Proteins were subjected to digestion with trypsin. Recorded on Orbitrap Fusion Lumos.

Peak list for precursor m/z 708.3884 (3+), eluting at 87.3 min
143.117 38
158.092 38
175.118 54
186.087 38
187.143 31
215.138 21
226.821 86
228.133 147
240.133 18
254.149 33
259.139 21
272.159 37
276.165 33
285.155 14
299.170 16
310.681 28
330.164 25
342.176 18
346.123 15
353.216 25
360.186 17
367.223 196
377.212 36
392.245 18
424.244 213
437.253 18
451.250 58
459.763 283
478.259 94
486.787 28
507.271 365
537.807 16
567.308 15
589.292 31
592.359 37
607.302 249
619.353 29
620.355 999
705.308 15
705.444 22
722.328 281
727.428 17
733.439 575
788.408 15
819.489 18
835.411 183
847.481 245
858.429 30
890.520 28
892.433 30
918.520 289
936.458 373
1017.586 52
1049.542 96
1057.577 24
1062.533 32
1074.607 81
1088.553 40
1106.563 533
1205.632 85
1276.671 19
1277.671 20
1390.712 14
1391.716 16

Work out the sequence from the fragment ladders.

Precursor m/z = 708.3884, charge = 3+, neutral mass = 2122.143 Da.

Series: y; read from: C-terminus; start: water plus a proton (19.018):
y1 175.118: +156.100 = R
y2 276.165: +101.047 = T
y3 377.212: +101.047 = T
y4 478.259: +101.047 = T
y5 607.302: +129.043 = E
y6 722.328: +115.026 = D
y7 835.411: +113.083 = L/I
y8 936.458: +101.047 = T
y9 1049.542: +113.084 = L/I
y10 1106.563: +57.021 = G
y11 1205.632: +99.069 = V
y12 1276.671: +71.039 = A
y13 1390.712: +114.041 = N
The whole peptide (MH+) lies 732.44 above the last y ion, matching an unassigned stretch

b ladder, starting at 1.007 for a proton, read from the N-terminus:
b1 392.245: +391.238 = S with the terminal +304.21
b2 507.271: +115.026 = D
b3 620.355: +113.084 = L/I
b4 733.439: +113.084 = L/I
b5 847.481: +114.042 = N
b6 918.520: +71.039 = A
b7 1017.586: +99.066 = V
b8 1074.607: +57.021 = G

The peptide that matches is [+304.2071]-SDILNAVGITLDETTTR, with a calculated mass of 2122.144 Da. The steps do not tell L from I, so the letters chosen there are not shown by the ladders.

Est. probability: 0.99
What each peak is: 158.092 is y1-NH3 | 175.118 is y1 | 186.087 is int(NA) | 187.143 is int(IT-CO) | 215.138 is int(IT) | 228.133 is int(LN) | 254.149 is int(GIT-H2O) | 259.139 is y2-NH3 | 272.159 is int(GIT) | 276.165 is y2 | 285.155 is int(NAV) | 299.170 is int(LNA) | 330.164 is int(TLD) | 342.176 is int(NAVG) | 346.123 is int(DET) | 360.186 is y3-NH3 | 377.212 is y3 | 392.245 is b1 | 478.259 is y4 | 507.271 is b2 | 589.292 is y5-H2O | 592.359 is a3 | 607.302 is y5 | 620.355 is b3 | 705.308 is y6-NH3 | 705.444 is a4 | 722.328 is y6 | 733.439 is b4 | 819.489 is a5 | 835.411 is y7 | 847.481 is b5 | 890.520 is a6 | 918.520 is b6 | 936.458 is y8 | 1017.586 is b7 | 1049.542 is y9 | 1057.577 is b8-NH3 | 1074.607 is b8 | 1088.553 is y10-H2O | 1106.563 is y10 | 1205.632 is y11 | 1276.671 is y12 | 1277.671 is y12 M+1 | 1390.712 is y13 | 1391.716 is y13 M+1